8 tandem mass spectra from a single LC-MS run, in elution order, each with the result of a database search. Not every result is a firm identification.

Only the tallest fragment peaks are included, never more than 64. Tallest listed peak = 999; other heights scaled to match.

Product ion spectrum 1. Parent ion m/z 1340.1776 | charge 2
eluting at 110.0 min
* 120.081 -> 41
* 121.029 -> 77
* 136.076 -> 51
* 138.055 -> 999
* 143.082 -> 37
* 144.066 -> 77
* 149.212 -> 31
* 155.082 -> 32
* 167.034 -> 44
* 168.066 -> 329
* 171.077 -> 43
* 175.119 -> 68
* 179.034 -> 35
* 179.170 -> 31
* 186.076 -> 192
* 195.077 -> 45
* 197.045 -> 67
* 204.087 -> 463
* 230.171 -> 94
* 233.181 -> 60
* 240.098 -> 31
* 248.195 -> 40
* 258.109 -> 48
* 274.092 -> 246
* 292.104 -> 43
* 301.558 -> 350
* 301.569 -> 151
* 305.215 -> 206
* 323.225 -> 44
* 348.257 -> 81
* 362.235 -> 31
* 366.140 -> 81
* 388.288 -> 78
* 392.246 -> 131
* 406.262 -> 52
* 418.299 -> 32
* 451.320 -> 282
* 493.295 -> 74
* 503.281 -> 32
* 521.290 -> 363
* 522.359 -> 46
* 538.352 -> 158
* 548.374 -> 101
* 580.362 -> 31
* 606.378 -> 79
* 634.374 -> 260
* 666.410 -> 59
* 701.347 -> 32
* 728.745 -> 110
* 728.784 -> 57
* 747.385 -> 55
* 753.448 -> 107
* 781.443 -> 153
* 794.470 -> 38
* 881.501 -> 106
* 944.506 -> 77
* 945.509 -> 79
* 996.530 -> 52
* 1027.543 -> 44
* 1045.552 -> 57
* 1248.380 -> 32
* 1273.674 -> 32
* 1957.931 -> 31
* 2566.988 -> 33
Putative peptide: [TMTpro]-SELFYTLNGS[Phospho]SVDSQQSK[TMTpro] via the M+1 peak
Est. probability: 40%
Other contenders: [TMTpro]-SELFYTLNGSS[Phospho]VDSQQSK[TMTpro] via the M+1 peak (prob. 30%); [TMTpro]-SELFYTLN[Deamidated]GS[Phospho]SVDSQQSK[TMTpro] (prob. 15%)
Assignments, taking the likeliest candidate: Imm-F (120.081) | Imm-Y (136.076) | whole tag (305.215) | b1+ (392.246) | y1+ (451.320) | a2+ (493.295) | b2-H2O+ (503.281) | b2+ (521.290) | y2+ (538.352) | a3+ (606.378) | b3+ (634.374) | y3+ (666.410) | a4+ (753.448) | b4+ (781.443) | y4+ (794.470) | y5+ (881.501) | b5+ (944.506) | b5+ 13C (945.509) | y6+ (996.530) | b6-H2O+ (1027.543) | b6+ (1045.552)

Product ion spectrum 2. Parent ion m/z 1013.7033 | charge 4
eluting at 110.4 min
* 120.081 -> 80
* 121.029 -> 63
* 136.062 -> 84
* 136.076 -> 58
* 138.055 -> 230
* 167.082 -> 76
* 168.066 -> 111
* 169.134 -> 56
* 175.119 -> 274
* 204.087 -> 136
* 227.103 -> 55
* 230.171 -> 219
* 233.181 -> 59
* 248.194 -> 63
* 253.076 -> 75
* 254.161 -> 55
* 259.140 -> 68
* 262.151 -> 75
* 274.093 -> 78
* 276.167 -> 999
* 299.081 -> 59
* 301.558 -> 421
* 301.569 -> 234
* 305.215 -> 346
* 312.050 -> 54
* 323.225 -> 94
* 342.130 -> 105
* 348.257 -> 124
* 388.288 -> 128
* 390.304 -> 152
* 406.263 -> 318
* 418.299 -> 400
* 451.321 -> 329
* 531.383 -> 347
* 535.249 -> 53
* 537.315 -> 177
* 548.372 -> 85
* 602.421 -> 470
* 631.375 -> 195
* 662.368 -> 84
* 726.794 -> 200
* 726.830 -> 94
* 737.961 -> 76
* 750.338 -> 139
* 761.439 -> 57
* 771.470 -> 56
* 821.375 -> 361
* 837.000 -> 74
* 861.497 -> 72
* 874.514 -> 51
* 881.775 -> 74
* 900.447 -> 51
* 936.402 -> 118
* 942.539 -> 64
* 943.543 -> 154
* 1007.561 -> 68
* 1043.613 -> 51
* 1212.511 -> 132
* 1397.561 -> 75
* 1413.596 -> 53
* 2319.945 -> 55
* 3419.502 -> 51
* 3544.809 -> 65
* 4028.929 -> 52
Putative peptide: [+304.2071]-LLAPEDVK[+304.2071]QS[+79.9663]PDEFC[+58.0055]HS[+79.9663]DFEDASQGSDTR via the M+2 peak
Est. probability: 90%
Assignments: Imm-F (120.081) | y1+ (175.119) | int(PE) (227.103) | y2-NH3+ (259.140) | y2+ (276.167) | int(C[+58.0055]H) (299.081) | whole tag (305.215) | int(PED) (342.130) | a1+ (390.304) | b1+ (418.299) | b2+ (531.383) | y5+ (535.249) | b3+ (602.421) | b8++ (737.961) | y7+ (750.338) | y8+ (821.375) | y9+ (936.402) | b12-H3PO4++ (942.539) | b6+ (943.543) | y11+ (1212.511)

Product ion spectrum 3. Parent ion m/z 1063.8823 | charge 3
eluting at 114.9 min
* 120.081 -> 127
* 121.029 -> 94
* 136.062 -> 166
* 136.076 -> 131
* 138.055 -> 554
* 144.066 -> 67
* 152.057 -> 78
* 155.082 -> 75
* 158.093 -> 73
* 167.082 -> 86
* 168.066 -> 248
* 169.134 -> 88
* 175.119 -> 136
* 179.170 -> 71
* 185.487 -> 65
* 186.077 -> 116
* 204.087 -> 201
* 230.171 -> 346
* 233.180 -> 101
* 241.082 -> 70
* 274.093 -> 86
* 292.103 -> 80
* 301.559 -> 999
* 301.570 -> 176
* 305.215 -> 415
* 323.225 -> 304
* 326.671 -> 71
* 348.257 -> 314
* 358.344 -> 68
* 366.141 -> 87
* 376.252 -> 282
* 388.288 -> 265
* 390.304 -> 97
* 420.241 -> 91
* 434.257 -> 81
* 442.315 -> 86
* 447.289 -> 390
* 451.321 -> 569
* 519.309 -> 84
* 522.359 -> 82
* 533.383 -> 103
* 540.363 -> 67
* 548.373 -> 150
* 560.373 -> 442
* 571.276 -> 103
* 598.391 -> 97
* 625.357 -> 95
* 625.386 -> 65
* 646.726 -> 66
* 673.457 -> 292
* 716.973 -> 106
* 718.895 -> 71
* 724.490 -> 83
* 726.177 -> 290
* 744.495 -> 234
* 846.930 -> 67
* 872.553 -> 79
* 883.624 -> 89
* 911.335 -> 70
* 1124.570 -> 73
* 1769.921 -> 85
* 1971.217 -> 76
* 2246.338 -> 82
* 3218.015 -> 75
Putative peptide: [TMTpro]-AALLAQY[Phospho]ADVTDEEDEADK[TMTpro]K[TMTpro] via the M+2 peak
Est. probability: 50%
Other contenders: [TMTpro]-AALLAQYADVT[Phospho]DEEDEADK[TMTpro]K[TMTpro] via the M+2 peak (prob. 40%)
The peaks do not settle the modification site.
Assignments, taking the likeliest candidate: Imm-Y (136.076) | whole tag (305.215) | a1+ (348.257) | b1+ (376.252) | y2++ (442.315) | b2+ (447.289) | y1+ (451.321) | b3+ (560.373) | b4+ (673.457) | b5+ (744.495) | b6+ (872.553) | y2+ (883.624) | y10-H2O+ (1769.921)

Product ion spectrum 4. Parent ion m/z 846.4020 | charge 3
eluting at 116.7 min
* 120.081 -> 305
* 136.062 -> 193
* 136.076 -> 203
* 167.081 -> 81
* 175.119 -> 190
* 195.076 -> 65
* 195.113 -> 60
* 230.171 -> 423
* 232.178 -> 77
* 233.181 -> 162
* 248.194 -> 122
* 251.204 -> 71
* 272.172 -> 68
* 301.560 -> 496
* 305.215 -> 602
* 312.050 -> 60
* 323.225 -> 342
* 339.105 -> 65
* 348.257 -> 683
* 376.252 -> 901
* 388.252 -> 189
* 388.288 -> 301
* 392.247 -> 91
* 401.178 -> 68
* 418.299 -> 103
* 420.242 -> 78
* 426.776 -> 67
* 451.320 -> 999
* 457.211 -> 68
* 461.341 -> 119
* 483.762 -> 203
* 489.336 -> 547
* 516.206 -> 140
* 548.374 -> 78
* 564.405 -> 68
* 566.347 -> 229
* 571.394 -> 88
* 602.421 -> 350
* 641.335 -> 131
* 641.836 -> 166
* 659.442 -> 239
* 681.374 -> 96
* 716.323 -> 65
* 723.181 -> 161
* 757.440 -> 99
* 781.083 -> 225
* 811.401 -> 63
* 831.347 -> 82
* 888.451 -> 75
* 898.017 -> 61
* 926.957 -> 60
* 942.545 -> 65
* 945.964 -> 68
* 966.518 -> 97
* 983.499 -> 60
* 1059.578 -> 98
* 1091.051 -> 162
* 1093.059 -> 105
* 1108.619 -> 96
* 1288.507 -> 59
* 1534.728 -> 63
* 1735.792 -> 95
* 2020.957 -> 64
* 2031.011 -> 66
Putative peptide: [TMTpro]-ALLGFS[Phospho]S[Phospho]DVTDREDDK[TMTpro] via the M+1 peak
Est. probability: 95%
Backbone bonds with an ion: 9 of 15
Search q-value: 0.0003
Residues the ladder does not order: F5-D8, V9-D11, R12-E13
Assignments: Imm-F (120.081) | whole tag (305.215) | a1+ (348.257) | b1+ (376.252) | int(DRE) (401.178) | y1+ (451.320) | a2+ (461.341) | y5++ (483.762) | b2+ (489.336) | int(DRED) (516.206) | y2+ (566.347) | b3+ (602.421) | y8++ (641.335) | y8++ 13C (641.836) | b4+ (659.442) | y3+ (681.374) | y5+ (966.518)

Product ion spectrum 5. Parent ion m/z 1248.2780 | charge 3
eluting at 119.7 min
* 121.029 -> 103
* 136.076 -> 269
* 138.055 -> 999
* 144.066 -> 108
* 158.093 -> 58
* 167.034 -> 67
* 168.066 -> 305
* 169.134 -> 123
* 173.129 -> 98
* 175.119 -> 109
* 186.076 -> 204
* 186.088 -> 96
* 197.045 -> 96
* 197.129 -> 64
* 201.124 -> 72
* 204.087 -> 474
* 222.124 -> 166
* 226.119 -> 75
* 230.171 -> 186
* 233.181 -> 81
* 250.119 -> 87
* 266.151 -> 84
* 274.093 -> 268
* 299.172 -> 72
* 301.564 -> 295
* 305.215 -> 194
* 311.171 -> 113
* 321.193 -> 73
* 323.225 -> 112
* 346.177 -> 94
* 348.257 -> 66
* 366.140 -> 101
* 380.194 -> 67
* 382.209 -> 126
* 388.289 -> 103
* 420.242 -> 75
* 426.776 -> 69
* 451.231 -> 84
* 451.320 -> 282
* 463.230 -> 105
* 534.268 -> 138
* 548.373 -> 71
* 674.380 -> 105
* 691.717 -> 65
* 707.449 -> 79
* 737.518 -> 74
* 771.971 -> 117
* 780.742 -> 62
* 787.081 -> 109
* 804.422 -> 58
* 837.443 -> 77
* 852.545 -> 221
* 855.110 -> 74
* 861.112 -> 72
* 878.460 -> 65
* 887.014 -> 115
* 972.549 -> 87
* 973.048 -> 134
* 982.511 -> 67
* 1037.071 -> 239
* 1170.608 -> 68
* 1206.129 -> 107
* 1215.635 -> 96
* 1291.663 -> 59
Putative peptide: [TMTpro]-K[TMTpro]DK[TMTpro]EETEGNESSEATS[Phospho]PVNAIYS[Phospho]LA via the M+1 peak
Est. probability: 20%
Other contenders: [TMTpro]-K[TMTpro]DK[TMTpro]EETEGNESS[Phospho]EATS[Phospho]PVNAIYSLA via the M+1 peak (prob. 10%); [TMTpro]-K[TMTpro]DK[TMTpro]EETEGNESSEAT[Phospho]S[Phospho]PVNAIYSLA via the M+1 peak (prob. 10%); [TMTpro]-K[TMTpro]DK[TMTpro]EETEGNES[Phospho]SEATS[Phospho]PVNAIYSLA via the M+1 peak (prob. 5%)
The peaks do not settle the modification site.
Assignments, taking the likeliest candidate: Imm-Y (136.076) | whole tag (305.215) | b2++ (426.776) | b4++ (707.449) | b1+ (737.518) | b5++ (771.971) | b2+ (852.545) | b7++ (887.014) | b9++ (972.549) | b9++ 13C (973.048) | b10++ (1037.071) | b14-NH3++ (1215.635)

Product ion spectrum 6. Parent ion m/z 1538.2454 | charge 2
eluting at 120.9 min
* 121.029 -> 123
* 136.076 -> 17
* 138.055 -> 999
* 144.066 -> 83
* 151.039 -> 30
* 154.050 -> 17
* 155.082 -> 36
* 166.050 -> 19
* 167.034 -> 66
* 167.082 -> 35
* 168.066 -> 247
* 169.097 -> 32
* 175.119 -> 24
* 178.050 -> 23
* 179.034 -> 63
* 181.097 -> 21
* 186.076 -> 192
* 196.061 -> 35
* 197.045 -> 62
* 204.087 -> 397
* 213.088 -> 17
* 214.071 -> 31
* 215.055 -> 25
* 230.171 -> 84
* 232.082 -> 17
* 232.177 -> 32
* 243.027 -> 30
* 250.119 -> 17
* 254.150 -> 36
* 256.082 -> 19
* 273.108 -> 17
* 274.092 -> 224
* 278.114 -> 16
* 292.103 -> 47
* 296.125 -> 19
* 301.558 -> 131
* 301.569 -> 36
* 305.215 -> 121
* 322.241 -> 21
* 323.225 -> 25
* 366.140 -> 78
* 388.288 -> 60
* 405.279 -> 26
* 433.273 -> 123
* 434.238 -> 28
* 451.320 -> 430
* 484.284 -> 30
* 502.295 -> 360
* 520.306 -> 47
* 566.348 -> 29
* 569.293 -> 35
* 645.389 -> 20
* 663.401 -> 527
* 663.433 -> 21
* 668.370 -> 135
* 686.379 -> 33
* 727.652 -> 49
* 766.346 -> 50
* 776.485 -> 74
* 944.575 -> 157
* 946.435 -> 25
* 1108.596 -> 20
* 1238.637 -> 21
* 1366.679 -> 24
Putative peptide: [TMTpro]-QS[Phospho]PSPTLEEEPGVLS[Phospho]DPALPDK[TMTpro] via the M+1 peak
Est. probability: 50%
Other contenders: [TMTpro]-QSPS[Phospho]PTLEEEPGVLS[Phospho]DPALPDK[TMTpro] via the M+1 peak (prob. 30%)
The peaks do not settle the modification site.
Assignments, taking the likeliest candidate: int(PGV) (254.150) | whole tag (305.215) | a1+ (405.279) | b1+ (433.273) | y1+ (451.320) | b2-H3PO4+ (502.295) | y2+ (566.348) | y3-H2O+ (645.389) | y3+ (663.401) | b4-H3PO4+ (686.379) | b4-H2O+ (766.346) | y4+ (776.485) | y6+ (944.575)

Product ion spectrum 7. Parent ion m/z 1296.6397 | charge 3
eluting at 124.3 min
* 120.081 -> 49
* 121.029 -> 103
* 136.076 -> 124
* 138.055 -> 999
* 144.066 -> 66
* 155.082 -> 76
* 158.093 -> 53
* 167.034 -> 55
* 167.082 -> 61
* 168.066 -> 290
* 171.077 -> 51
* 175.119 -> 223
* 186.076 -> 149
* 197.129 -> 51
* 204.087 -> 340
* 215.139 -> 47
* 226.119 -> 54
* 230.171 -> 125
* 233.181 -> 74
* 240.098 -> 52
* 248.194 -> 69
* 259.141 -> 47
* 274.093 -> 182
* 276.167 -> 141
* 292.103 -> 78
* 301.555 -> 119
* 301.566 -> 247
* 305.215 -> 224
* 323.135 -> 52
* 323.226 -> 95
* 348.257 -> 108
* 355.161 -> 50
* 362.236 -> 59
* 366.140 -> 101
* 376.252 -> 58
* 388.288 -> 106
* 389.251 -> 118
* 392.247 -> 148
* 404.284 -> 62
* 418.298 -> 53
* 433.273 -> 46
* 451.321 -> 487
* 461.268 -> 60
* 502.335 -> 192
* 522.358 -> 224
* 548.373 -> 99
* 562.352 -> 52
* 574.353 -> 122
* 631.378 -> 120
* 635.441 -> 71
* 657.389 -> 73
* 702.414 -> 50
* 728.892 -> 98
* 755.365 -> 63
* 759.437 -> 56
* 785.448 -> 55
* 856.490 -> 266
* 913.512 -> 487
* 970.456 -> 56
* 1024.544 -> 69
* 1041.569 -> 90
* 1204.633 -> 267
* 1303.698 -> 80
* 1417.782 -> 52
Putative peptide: [TMTpro]-SS[Phospho]LTQSNTSLGSDSTLSSTSGSLVYQGPGAELLTR via the M+2 peak
Est. probability: 85%
Backbone bonds with an ion: 13 of 34
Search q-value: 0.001
Residues the ladder does not order: S2-L23
Assignments: Imm-Y (136.076) | y1-NH3+ (158.093) | y1+ (175.119) | int(PGA) (226.119) | y2-NH3+ (259.141) | y2+ (276.167) | whole tag (305.215) | int(PGAE) (355.161) | y3+ (389.251) | b1+ (392.247) | b2-H3PO4+ (461.268) | y4+ (502.335) | b3-H3PO4+ (574.353) | y5+ (631.378) | y6+ (702.414) | b4-H2O+ (755.365) | y7+ (759.437) | y8+ (856.490) | y9+ (913.512) | b6-H2O+ (970.456) | y10-NH3+ (1024.544) | y10+ (1041.569) | y11+ (1204.633) | y12+ (1303.698)

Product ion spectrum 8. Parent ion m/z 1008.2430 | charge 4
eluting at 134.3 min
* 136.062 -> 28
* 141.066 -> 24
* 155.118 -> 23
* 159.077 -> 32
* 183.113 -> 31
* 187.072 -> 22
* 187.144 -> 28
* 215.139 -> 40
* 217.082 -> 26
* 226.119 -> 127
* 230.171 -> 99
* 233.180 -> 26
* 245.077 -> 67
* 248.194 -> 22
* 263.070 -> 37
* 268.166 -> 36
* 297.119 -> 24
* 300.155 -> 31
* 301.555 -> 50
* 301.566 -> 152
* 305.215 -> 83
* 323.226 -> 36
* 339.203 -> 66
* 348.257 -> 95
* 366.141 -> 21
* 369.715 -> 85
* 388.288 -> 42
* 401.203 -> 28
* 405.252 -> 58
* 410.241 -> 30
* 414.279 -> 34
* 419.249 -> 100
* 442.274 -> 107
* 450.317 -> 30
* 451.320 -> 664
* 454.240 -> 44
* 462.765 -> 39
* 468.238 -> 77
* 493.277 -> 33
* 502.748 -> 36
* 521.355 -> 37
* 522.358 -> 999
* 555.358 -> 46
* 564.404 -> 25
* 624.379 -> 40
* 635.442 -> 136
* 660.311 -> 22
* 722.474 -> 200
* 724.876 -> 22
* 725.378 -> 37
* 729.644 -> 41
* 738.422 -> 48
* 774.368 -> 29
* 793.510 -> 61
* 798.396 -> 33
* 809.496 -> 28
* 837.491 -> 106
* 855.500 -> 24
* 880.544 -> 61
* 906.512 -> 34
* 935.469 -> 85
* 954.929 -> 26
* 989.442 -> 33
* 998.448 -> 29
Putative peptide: [TMTpro]-HLS[Phospho]NVSSTGSIDM[Oxidation]VDS[Phospho]PQLATLADEVSASLAK[TMTpro] via the M+2 peak
Est. probability: 45%
Other contenders: [TMTpro]-HLS[Phospho]NVSSTGS[Phospho]IDM[Oxidation]VDSPQLATLADEVSASLAK[TMTpro] via the M+2 peak (prob. 10%); [TMTpro]-HLS[Phospho]NVSS[Phospho]TGSIDM[Oxidation]VDSPQLATLADEVSASLAK[TMTpro] via the M+2 peak (prob. 10%); [TMTpro]-HLS[Phospho]NVS[Phospho]STGSIDM[Oxidation]VDSPQLATLADEVSASLAK[TMTpro] via the M+2 peak (prob. 10%)
The peaks do not settle the modification site.
Assignments, taking the likeliest candidate: int(TG-H2O) (141.066) | int(TG) (159.077) | int(AD) (187.072) | int(TL-CO) (187.144) | int(TL) (215.139) | int(DE-CO) (217.082) | int(PQ) (226.119) | int(DE) (245.077) | int(DM[Oxidation]) (263.070) | int(LAD) (300.155) | whole tag (305.215) | int(PQL) (339.203) | b4-H3PO4++ (369.715) | int(TLAD) (401.203) | int(PQLA) (410.241) | a1+ (414.279) | b5-H3PO4++ (419.249) | b1+ (442.274) | y1+ (451.320) | b6-H3PO4++ (462.765) | b5++ (468.238) | b6-H2O++ (502.748) | y2+ (522.358) | b2+ (555.358) | b3-H3PO4+ (624.379) | y3+ (635.442) | y4+ (722.474) | b4-H3PO4+ (738.422) | y5+ (793.510) | b5-H3PO4+ (837.491) | y6+ (880.544) | b5+ (935.469)

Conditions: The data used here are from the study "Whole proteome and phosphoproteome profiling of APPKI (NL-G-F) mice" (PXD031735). The sample analysed here came from Mus musculus. Brains lysed, digested, labeled with 16 TMT tags and pooled; basic pH RP fractionation, 95% phosphopeptide enrichment and 5% whole proteome; nano-LC 2.5 h (proteome) or 4 h (phospho) gradient on Q Exactive HF. The sample: material: brain. The digest was prepared with trypsin. The spectra come from Q Exactive HF, and fragmentation was by HCD.